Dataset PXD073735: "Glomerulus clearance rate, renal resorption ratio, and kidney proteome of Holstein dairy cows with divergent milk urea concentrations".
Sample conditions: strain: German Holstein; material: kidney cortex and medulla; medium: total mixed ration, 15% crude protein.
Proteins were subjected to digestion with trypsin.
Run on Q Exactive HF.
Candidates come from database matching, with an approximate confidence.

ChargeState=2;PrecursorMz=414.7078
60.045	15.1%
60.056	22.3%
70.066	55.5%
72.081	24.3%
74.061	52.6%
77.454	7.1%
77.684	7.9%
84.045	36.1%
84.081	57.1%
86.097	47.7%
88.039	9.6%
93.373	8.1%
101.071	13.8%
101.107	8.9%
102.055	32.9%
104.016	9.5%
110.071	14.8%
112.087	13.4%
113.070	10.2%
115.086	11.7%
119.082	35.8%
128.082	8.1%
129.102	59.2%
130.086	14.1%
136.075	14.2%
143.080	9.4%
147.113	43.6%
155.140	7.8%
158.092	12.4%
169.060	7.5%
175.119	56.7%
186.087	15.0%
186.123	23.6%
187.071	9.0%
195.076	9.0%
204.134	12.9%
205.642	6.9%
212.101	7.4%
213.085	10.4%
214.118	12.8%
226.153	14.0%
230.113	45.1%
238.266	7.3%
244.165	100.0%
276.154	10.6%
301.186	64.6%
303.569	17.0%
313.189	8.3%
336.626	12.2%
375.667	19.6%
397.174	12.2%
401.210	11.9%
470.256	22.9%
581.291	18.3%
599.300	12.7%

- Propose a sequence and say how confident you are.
  #1 TQEPEPK [95%]

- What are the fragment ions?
  P immonium = 70.07 | a1 = 74.06 | E-H2O immonium = 84.05 | K-NH3 immonium = 84.08 | Q immonium = 101.07 | K immonium = 101.11 | E immonium = 102.06 | y1-H2O = 129.10 | y1-NH3 = 130.09 | y1 = 147.11 | b2-H2O = 212.10 | b2-NH3 = 213.09 | y2-H2O = 226.15 | b2 = 230.11 | y2 = 244.17 | y4 = 470.26 | y5-H2O = 581.29 | y5 = 599.30

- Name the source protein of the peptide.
  Tensin-1 (TNS1, Q9GLM4), residues 1188 to 1194; it is shared, with other genes numbering 1.